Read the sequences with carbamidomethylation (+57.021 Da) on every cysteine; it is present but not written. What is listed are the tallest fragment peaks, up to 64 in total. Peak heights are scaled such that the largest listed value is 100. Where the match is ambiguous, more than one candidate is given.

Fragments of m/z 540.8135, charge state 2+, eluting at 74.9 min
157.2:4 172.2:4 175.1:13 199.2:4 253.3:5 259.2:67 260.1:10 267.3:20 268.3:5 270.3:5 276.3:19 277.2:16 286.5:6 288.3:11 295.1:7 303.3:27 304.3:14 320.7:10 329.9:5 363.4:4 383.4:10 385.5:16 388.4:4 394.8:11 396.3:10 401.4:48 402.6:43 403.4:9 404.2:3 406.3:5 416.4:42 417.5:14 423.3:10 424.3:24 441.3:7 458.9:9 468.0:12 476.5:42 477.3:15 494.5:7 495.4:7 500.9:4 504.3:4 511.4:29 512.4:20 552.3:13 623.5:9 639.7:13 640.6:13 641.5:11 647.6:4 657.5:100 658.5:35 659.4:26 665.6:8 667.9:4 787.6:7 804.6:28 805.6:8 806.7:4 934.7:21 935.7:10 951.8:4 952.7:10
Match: [Acetyl]-SFFQLLRK
Probability: 0.99
Mods: acetylation on the N-terminus
Formula: C52H81N13O12
Calculated monoisotopic mass: 1079.6128 Da
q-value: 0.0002
Residues whose order the peaks leave open: R7-K8
Peak identities: 259.2 -> b2-H2O, 277.2 -> b2, 303.3 -> y2, 396.3 -> a3, 406.3 -> b3-H2O, 416.4 -> y3, 417.5 -> y3 13C, 424.3 -> b3, 476.5 -> y7 2+, 511.4 -> y4-H2O, 552.3 -> b4, 657.5 -> y5, 658.5 -> y5 13C, 787.6 -> y6-NH3, 804.6 -> y6, 805.6 -> y6 13C, 934.7 -> b7 or y7-NH3

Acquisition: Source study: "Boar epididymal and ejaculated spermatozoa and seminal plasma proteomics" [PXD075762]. The sample under study is from Sus scrofa domesticus. Proteolytic enzyme: trypsin. Note that the data were acquired on LTQ Orbitrap Velos with CID fragmentation. The fragment scans are low resolution (about ±0.5 m/z).